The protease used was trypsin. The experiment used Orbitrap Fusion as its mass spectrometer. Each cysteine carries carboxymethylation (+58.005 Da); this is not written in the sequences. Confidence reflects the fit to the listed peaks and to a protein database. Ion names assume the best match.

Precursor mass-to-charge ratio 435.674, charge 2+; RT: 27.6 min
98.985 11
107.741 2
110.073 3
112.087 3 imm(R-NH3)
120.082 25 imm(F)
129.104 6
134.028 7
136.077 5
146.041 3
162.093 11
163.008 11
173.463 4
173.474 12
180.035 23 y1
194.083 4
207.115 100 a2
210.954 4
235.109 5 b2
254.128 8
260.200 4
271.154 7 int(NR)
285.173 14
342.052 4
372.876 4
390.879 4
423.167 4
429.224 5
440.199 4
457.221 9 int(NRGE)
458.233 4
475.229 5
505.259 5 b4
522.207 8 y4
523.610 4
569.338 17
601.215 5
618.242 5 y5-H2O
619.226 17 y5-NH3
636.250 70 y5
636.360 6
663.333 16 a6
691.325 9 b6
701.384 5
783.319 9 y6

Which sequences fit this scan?
SFNRGEC
Reliability: 99%
Alternative assignments: n/a

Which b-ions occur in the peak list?
b2, b4 and b6.

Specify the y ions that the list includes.
y1, y4, y5 and y6.

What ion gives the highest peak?
m/z 207.115 corresponds to a2, i.e. the first 2 residues (SF), charge 1+, minus CO.

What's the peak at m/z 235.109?
The peak at m/z 235.109 is b2: the first 2 residues (SF), charge 1+.